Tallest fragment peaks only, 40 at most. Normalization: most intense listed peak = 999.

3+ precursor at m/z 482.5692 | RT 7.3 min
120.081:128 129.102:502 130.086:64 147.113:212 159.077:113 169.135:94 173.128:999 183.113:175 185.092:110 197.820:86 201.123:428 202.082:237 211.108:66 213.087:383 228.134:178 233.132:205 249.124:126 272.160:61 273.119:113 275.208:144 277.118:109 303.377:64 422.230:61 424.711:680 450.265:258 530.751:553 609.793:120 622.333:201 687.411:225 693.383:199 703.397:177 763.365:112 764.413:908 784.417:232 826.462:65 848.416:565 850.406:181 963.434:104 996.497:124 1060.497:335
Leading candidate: INSAPDPEEAM(+15.99)KK - confident
Intensity explained: 43%
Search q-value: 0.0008
Order not fixed by the main ion series: I1-N2, S3-A4, P7-E8, E9-M11
Fragment matches:
120.081 128 unassigned
129.102 502 y(1)-H2O
130.086 64 y(1)-NH3
147.113 212 y(1)
159.077 113 unassigned
169.135 94 unassigned
173.128 999 unassigned
183.113 175 unassigned
185.092 110 unassigned
197.820 86 unassigned
201.123 428 unassigned
202.082 237 unassigned
211.108 66 b(2)-NH3
213.087 383 unassigned
228.134 178 b(2)
233.132 205 unassigned
249.124 126 unassigned
272.160 61 unassigned
273.119 113 int NSA
275.208 144 y(2)
277.118 109 unassigned
303.377 64 unassigned
422.230 61 unassigned
424.711 680 y(7)^2
450.265 258 unassigned
530.751 553 y(9)^2
609.793 120 y(11)^2
622.333 201 y(5)
687.411 225 unassigned
693.383 199 unassigned
703.397 177 unassigned
763.365 112 unassigned
764.413 908 unassigned
784.417 232 y(7)-CH4SO
826.462 65 unassigned
848.416 565 y(7)
850.406 181 unassigned
963.434 104 y(8)
996.497 124 y(9)-CH4SO
1060.497 335 y(9)

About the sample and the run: The protease used was trypsin. Fragmentation | HCD.